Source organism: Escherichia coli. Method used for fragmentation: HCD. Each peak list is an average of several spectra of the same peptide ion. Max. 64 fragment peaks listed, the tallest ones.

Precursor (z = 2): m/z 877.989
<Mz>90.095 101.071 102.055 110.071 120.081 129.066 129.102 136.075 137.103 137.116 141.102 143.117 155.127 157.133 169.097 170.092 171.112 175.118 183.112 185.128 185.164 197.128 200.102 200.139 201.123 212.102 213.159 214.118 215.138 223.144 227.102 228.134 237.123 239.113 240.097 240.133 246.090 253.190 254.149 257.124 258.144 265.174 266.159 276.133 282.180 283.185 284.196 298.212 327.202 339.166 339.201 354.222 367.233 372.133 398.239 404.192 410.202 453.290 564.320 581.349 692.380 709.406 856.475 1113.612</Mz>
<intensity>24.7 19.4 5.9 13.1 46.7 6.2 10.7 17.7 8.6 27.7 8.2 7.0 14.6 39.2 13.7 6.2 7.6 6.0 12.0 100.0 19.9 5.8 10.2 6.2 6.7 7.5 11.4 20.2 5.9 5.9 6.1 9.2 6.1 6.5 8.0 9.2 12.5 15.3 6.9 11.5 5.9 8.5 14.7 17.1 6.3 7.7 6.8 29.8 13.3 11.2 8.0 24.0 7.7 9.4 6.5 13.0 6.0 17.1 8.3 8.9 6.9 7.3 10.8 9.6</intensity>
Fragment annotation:
155.127,y1
283.185,y2
354.222,y3
453.290,y4
581.349,y5
709.406,y6
856.475,y7
1113.612,y10
185.128,b2
298.212,b3
137.116,y1-H2O
265.174,y2-H2O
266.159,y2-NH3
564.320,y5-NH3
692.380,y6-NH3
157.133,a2
143.117,internal-VA-CO
171.112,internal-VA
183.112,internal-SL-H2O
185.164,internal-IV-CO
200.102,internal-AQ
200.139,internal-QV-CO
201.123,internal-SL
213.159,internal-IV
214.118,internal-VN
228.134,internal-QV
240.133,internal-GSL-H2O
246.090,internal-NM
257.124,internal-QQ
258.144,internal-GSL
276.133,internal-FQ
284.196,internal-AIV
327.202,internal-IVN
398.239,internal-AIVN
404.192,internal-FQQ
101.071,Q immonium
120.081,F immonium
Likeliest peptide: IAIVNMGSLFQQVAQK(+8) (confidence 99%)
PTMs: a heavy SILAC label on K16 | Monoisotopic mass: 1753.9640 Da | Explained intensity: 71% | Bond coverage: 10 of 15 | Protein: Chaperone protein Skp (skp, P0AEU7) | Species: Escherichia coli | Order not shown by the fragments: I1-A2, V4-M6, G7-L9